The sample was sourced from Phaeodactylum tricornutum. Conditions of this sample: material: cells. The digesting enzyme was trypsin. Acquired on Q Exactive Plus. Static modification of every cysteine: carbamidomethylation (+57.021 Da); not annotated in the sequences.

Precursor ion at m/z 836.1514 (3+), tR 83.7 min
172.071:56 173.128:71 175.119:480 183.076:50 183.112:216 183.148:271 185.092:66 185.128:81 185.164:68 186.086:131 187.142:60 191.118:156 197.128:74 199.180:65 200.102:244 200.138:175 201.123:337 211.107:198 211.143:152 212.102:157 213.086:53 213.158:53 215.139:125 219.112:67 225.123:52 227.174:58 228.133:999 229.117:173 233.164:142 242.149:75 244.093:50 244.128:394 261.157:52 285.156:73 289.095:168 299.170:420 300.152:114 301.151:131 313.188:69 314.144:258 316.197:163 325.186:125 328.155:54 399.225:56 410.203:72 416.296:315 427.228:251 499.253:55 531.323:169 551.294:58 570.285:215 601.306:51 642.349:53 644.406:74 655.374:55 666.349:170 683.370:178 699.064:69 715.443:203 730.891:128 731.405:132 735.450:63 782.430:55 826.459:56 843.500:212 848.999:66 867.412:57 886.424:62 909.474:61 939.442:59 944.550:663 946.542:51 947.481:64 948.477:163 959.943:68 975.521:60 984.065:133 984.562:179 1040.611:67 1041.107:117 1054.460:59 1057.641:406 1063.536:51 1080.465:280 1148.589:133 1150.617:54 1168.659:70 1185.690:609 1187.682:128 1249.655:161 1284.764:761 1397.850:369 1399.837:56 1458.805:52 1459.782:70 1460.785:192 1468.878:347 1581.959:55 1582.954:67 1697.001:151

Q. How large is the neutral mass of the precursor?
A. Subtract 1.00728 from the m/z and multiply the result by 3: 2505.432 Da.

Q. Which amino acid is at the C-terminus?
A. Arginine [R].

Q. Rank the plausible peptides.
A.
  INAQLGNVDLAIVQLTQALDLKR: almost certain

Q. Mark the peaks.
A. 175.119 y1 +R, 416.296 y3 +LK, 531.323 y4 +D, 644.406 y5 +L, 715.443 y6 +A, 843.500 y7 +Q, 944.550 y8 +T, 1057.641 y9 +L, 1185.690 y10 +Q, 1284.764 y11 +V, 1397.850 y12 +I, 1468.878 y13 +A, 1581.959 y14 +L, 1697.001 y15 +D, 848.999 y15++, 984.065 y18++ +GNV, 1040.611 y19++ +L, 228.133 b2 +IN, 299.170 b3 +A, 427.228 b4 +Q, 1168.659 y10-NH3, 946.542 y17-H2O++, 211.107 b2-NH3, 410.203 b4-NH3, 200.138 a2, 172.071 internal-GN, 185.128 internal-LA, 185.164 internal-IV-CO, 186.086 internal-NA, 187.142 internal-LT-CO, 197.128 internal-LT-H2O, 200.102 internal-AQ, 201.123 internal-DL-CO, 213.158 internal-IV, 215.139 internal-LT, 229.117 internal-DL, 242.149 internal-QL, 285.156 internal-LGN, 300.152 internal-DLA, 301.151 internal-TQA, 313.188 internal-AQL, 314.144 internal-NAQ, 399.225 internal-VDLA, 984.562 y18++ 13C, 1041.107 y19++ 13C, 1582.954 y14 13C